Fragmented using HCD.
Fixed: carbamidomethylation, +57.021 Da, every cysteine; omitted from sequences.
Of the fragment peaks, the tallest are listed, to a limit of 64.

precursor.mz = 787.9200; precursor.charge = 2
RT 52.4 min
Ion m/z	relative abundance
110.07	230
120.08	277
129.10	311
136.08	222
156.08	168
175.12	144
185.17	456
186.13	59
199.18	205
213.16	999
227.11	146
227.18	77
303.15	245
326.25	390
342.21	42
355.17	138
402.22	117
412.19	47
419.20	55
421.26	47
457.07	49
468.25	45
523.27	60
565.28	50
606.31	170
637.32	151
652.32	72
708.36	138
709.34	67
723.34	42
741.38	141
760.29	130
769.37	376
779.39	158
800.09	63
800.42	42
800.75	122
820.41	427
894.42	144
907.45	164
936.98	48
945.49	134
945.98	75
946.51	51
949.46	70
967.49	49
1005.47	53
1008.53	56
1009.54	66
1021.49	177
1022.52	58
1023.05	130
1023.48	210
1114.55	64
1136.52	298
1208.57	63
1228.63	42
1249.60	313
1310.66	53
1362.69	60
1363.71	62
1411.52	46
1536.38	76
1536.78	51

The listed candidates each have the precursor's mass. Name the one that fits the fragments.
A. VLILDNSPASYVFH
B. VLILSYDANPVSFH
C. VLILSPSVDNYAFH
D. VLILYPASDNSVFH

Option A. Compare the matched b and y ions: 13 for A, 7 for B, 7 for C and 8 for D.

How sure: almost certain
Annotated peaks: 156.08 (y1); 303.15 (y2); 402.22 (y3); 565.28 (y4); 652.32 (y5); 820.41 (y7); 907.45 (y8); 1021.49 (y9); 1136.52 (y10); 1249.60 (y11); 1362.69 (y12); 213.16 (b2); 326.25 (b3); 185.17 (a2); 199.18 (internal LI-28); 227.18 (internal LI); 342.21 (internal ILD); 419.20 (internal PASY); 110.07 (imm(H)); 120.08 (imm(F)); 136.08 (imm(Y))